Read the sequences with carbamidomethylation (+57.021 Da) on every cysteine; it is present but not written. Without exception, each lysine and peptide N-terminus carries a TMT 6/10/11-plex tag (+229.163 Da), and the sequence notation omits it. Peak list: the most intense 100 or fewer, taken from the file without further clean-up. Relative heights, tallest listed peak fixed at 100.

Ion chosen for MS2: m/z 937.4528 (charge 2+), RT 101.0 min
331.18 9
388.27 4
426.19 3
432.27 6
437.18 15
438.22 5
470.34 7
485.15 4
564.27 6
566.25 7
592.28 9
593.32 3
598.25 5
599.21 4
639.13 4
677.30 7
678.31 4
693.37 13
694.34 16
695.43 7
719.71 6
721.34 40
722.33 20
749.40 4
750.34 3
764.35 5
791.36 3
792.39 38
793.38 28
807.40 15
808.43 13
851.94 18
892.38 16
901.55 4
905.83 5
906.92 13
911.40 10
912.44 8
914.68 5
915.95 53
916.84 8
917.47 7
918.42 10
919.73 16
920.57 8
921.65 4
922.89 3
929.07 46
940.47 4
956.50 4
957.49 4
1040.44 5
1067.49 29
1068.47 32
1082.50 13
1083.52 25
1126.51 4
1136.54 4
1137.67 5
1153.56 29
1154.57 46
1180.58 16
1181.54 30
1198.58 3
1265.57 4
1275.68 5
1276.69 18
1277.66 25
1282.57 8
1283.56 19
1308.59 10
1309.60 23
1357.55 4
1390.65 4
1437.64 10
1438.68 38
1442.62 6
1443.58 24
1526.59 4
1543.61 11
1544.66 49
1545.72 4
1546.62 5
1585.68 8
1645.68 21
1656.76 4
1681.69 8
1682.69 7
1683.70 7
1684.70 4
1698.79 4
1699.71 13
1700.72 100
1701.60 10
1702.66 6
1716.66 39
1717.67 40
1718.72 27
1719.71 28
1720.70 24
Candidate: TTCEAFQLQEFDR
Conf.: firm
Not ruled out: nothing close
Elemental formula: C78[13C]4H125N20[15N]O27S; Calculated mass: 1872.8879 Da; Precursor error: +1.7 ppm; Backbone bonds with an ion: 10 of 12; Source protein: Proline-serine-threonine phosphatase-interacting protein 1 (PSTPIP1, O43586); Protein positions: 211-223; Protein's organism: Homo sapiens; Observed mass: 1872.891 Da
Peak annotations: y3 at 437.18; y4 at 566.25; y5 at 694.34; y6 at 807.40; y8 at 1082.50; y9 at 1153.56; y10 at 1282.57; y11 at 1442.62; y12 at 1543.61; b1 at 331.18; b2 at 432.27; b3 at 592.28; b4 at 721.34; b5 at 792.39; b7 at 1067.49; b8 at 1180.58; b9 at 1308.59; b10 at 1437.64; b12 at 1699.71; y5-NH3 at 677.30; y7-H2O at 917.47; y7-NH3 at 918.42; y9-NH3 at 1136.54; y10-NH3 at 1265.57; y12-NH3 at 1526.59; b12-H2O at 1681.69; a3 at 564.27; a4 at 693.37; a5 at 764.35; a6 at 911.40; y3 iso1 at 438.22; b3 iso1 at 593.32; y5 iso1 at 695.43; b4 iso1 at 722.33

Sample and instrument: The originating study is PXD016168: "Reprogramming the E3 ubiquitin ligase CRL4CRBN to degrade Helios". The sample was obtained from Homo sapiens. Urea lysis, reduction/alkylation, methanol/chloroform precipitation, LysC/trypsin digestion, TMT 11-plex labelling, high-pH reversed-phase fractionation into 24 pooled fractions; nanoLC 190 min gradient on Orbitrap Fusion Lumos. Sample conditions: run type: fraction series; strain: Jurkat; material: cells; health: T-cell acute lymphoblastic leukemia cell line; time: 4 hours; tmt channels: vehicle (DMSO) x3, ALV1 1 µM, ALV2 1 µM; fraction: 5. Protein digestion was performed with trypsin. Note that the data were acquired on Orbitrap Fusion Lumos with CID fragmentation. The fragment scans are low resolution (about ±0.5 m/z).